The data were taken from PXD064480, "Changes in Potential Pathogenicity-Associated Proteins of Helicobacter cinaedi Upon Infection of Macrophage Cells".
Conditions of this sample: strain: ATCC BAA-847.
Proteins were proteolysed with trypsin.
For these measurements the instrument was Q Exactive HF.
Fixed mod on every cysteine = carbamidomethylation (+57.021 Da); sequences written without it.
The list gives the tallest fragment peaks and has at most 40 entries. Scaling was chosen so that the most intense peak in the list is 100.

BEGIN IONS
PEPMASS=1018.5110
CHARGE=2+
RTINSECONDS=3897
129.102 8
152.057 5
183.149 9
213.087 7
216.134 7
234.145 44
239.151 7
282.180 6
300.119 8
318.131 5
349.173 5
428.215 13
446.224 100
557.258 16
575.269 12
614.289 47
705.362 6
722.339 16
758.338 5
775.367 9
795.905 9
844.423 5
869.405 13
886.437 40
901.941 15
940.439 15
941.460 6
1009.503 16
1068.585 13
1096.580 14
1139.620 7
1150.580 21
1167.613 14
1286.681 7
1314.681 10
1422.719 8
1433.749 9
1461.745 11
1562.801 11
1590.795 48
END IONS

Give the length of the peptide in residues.
It has 19 residues.

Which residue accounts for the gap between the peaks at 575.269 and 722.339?
The gap comes to 147.070. The residue that fits is phenylalanine (F), residue mass 147.068.

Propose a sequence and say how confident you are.
VREGGDSGKPIAFFEPDSK - 99%

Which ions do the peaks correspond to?
  234.145 y2
  349.173 y3
  446.224 y4
  575.269 y5
  722.339 y6
  869.405 y7
  940.439 y8
  1150.580 y10
  1422.719 y13
  614.289 b6
  758.338 b8
  886.437 b9
  1096.580 b11
  1167.613 b12
  1314.681 b13
  1461.745 b14
  1590.795 b15
  795.905 b15++
  844.423 b16++
  901.941 b17++
  129.102 y1-H2O
  216.134 y2-H2O
  428.215 y4-H2O
  557.258 y5-H2O
  239.151 b2-NH3
  1068.585 a11
  1139.620 a12
  1286.681 a13
  1433.749 a14
  1562.801 a15
  1009.503 precursor-H2O++
  213.087 int(PD)
  282.180 int(PIA)
  300.119 int(PDS)
  705.362 int(PIAFFE)

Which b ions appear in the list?
b6, b8, b9, b11, b12, b13, b14, b15, b16 and b17.

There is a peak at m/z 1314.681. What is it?
The signal at m/z 1314.681 is annotated b13: the first 13 residues (VREGGDSGKPIAF), charge 1+.

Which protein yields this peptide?
Iron-sulfur cluster carrier protein (HCCG_01685, A0ABN0BBY4), residues 313 to 331; number of other genes with the same peptide: 1.